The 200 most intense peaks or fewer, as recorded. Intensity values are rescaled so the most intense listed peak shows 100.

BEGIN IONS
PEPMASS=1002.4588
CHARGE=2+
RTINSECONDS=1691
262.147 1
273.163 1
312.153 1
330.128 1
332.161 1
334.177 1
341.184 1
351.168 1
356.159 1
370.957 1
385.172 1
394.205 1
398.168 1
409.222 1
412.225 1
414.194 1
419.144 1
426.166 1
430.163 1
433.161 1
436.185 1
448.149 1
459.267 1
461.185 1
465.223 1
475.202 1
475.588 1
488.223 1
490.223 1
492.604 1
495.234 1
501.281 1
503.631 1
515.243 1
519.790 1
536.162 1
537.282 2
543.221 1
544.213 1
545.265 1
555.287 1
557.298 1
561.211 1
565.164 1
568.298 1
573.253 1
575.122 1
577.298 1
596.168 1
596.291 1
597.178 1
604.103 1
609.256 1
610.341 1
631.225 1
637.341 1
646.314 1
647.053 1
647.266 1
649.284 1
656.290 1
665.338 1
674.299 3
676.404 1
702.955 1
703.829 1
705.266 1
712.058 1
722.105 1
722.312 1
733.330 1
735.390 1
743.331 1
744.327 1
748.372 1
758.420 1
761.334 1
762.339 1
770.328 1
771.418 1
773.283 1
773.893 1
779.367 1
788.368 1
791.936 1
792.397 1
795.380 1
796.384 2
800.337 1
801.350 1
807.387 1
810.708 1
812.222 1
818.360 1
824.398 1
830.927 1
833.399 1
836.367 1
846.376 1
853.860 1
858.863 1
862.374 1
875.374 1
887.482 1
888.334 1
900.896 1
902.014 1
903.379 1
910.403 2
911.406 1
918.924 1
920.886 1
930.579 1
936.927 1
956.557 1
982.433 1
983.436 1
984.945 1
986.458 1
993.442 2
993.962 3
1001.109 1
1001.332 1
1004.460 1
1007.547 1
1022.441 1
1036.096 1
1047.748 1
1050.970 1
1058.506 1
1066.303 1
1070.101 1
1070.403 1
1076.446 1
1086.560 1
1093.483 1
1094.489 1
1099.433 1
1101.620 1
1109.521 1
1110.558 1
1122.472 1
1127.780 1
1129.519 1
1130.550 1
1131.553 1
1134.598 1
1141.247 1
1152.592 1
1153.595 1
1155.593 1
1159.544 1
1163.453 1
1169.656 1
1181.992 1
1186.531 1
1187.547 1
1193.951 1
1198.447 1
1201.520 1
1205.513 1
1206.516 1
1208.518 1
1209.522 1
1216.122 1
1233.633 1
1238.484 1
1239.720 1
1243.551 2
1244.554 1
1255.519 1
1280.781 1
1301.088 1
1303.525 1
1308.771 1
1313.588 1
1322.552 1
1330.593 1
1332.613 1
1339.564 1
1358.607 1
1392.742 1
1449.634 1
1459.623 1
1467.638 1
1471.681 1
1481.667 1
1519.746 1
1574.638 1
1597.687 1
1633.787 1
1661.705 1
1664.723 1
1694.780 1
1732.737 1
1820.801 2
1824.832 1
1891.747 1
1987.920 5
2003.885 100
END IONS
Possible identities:
1. LASASDESGGFADMQQFSR [0.90]
Modifications: none
Formula: C83H126N24O32S
Theoretical neutral mass: 2002.8691 Da
Bond coverage: 15 of 18
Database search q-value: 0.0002
Order not shown by the fragments: L1-S3, S18-R19
Assigned peaks:
262.147 → y2
409.222 → y3
537.282 → y4
665.338 → y5
796.384 → y6
982.433 → y8
1129.519 → y9
1186.531 → y10
1243.551 → y11
1330.593 → y12
1459.623 → y13
1574.638 → y14
1661.705 → y15
1732.737 → y16
545.265 → b6
674.299 → b7
761.334 → b8
818.360 → b9
875.374 → b10
1022.441 → b11
1093.483 → b12
1208.518 → b13
1339.564 → b14
1467.638 → b15
779.367 → y6-NH3
1313.588 → y12-NH3
412.225 → b5-H2O
656.290 → b7-H2O
743.331 → b8-H2O
800.337 → b9-H2O
993.442 → precursor-H2O(2+)
2003.885 → precursor
762.339 → b8 M+1
983.436 → y8 M+1
1209.522 → b13 M+1
1244.554 → y11 M+1

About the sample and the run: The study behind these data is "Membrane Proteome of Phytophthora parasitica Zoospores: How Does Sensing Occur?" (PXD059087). The sample material stems from Phytophthora nicotianae. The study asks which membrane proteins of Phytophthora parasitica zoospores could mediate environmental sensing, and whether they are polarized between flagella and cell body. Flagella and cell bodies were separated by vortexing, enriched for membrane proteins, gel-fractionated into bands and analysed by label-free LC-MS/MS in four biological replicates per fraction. Proteolysis was carried out with trypsin. Acquisition was done on timsTOF Pro.